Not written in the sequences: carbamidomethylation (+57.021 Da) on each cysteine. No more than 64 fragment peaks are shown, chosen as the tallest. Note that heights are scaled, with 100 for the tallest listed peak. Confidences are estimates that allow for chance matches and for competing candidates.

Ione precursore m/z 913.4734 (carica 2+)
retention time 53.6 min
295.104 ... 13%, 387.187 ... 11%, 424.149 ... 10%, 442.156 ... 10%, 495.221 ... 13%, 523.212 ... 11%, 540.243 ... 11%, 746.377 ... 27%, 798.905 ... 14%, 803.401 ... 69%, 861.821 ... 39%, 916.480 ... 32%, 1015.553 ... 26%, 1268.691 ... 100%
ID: VGNGTEPGVVIGPMIEEK
Reliability: fairly confident, 90%
Modified residues: none
Elemental formula: C79H132N20O27S
Theoretical neutral mass: 1824.9292 Da
Mass error: +1.7 ppm
Backbone bonds with an ion: 5 of 17
From protein: GabD, succinate-semialdehyde dehydrogenase (gabD, Q57BN6)
Order taken from the database: V1-E6, P7-V9, P13-K18
Annotation: 387.187 is y3-H2O | 540.243 is b6-H2O | 746.377 is y6 | 803.401 is y7 | 916.480 is y8 | 1015.553 is y9 | 1268.691 is y12

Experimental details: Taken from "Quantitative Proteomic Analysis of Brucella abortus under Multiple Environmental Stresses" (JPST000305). The sample was obtained from Brucella abortus. Conditions of this sample: strain: 104-M; material: cells. Enzymatic digestion was performed using trypsin. The spectra were recorded on Q Exactive.